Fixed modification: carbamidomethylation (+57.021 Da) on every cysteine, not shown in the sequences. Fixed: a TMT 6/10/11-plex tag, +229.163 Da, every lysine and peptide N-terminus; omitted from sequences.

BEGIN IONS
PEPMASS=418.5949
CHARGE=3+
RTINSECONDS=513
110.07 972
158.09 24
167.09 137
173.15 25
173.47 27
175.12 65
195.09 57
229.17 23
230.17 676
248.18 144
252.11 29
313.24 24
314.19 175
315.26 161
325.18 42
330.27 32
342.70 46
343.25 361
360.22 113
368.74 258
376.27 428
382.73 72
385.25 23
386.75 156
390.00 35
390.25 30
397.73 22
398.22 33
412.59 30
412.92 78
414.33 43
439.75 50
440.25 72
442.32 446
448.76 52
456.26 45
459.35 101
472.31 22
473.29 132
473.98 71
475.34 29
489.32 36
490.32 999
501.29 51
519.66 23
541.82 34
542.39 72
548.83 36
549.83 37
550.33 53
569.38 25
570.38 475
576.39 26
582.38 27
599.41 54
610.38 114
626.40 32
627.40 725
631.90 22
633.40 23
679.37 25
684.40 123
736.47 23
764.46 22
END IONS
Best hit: IVQGHNK
Certainty: confident
Alternatives: none found
Modifications: only the fixed ones | Formula: C50[13C]8H98N14[15N]2O14 | Monoisotopic mass: 1252.7658 Da | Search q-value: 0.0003 | Precursor neutral mass: 1252.763 Da | Residues the ladder does not order: none
Peak identities:
y2: 490.32
immonium H: 110.07
b4: 627.40
tag ion: 230.17
b3: 570.38
b2: 442.32
y1: 376.27
b1: 343.25
y3++: 314.19
a1: 315.26
int. GH-CO: 167.09
y2-NH3: 473.29
y4: 684.40
b4-NH3: 610.38
p-NH3+++: 412.92
a3: 542.39
b5++: 382.73
int. GH: 195.09
a4: 599.41
b6++: 439.75
y4++: 342.70
y6++: 456.26
a2: 414.33
y5-NH3++: 398.22
p-H2O+++: 412.59
int. HN: 252.11
a5: 736.47
b5: 764.46
y2-H2O: 472.31

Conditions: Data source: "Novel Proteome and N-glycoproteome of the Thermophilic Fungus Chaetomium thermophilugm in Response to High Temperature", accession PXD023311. Sampled organism(s): Thermochaetoides thermophila. Conditions of this sample: strain: CGMCC 3.17990; material: mycelium; medium: CCM medium; time: 3 days growth; temperature: 30, 50 and 55 °C mixed in one TMT set; fraction: 17. enzyme=trypsin. Tandem mass spectra were obtained on Q Exactive Plus by means of HCD fragmentation.